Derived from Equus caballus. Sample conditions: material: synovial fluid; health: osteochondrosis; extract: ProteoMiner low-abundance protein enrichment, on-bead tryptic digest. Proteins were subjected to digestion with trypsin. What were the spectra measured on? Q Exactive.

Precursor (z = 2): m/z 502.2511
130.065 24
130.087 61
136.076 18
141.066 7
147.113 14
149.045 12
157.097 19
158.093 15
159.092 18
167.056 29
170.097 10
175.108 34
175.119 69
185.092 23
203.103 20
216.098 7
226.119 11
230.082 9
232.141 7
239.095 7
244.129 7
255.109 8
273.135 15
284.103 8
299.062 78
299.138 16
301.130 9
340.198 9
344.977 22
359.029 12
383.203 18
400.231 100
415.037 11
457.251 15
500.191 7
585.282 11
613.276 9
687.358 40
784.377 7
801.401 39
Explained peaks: 175.12 y1 | 232.14 y2 | 400.23 y4 | 687.36 y6 | 801.40 y7 | 203.10 b2 | 158.09 y1-NH3 | 383.20 y4-NH3 | 784.38 y7-NH3 | 185.09 b2-H2O | 299.14 b3-H2O | 175.11 a2 | 216.10 internal TN | 226.12 internal PAG | 273.14 internal NW-CO | 301.13 internal NW | 159.09 immonium W
Leading candidate: TTNWTPAGR
Probability correct: 99%
Other candidates: none in contention
Mass error: -0.6 ppm | Measured neutral mass: 1002.488 Da